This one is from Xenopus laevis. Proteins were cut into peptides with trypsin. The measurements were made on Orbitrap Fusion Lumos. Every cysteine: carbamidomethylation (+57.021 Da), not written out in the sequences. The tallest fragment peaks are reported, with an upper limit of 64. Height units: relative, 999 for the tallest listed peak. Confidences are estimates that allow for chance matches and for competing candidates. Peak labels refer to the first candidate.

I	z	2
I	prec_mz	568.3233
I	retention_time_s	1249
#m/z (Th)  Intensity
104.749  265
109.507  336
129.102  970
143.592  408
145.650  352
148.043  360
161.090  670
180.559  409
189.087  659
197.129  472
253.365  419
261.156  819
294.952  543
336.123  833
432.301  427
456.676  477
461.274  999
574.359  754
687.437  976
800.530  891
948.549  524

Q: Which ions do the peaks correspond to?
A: 261.156 y2 +NK; 461.274 y4 +SI; 574.359 y5 +L; 687.437 y6 +L; 800.530 y7 +I; 189.087 b2 +TS; 336.123 b3 +M(ox); 129.102 y1-H2O; 161.090 a2

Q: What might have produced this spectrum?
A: TSM(ox)ILLSINK
Confidence: firm, 99%

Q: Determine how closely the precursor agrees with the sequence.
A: That is an error of +0.2 ppm, since the calculated m/z is 568.3232.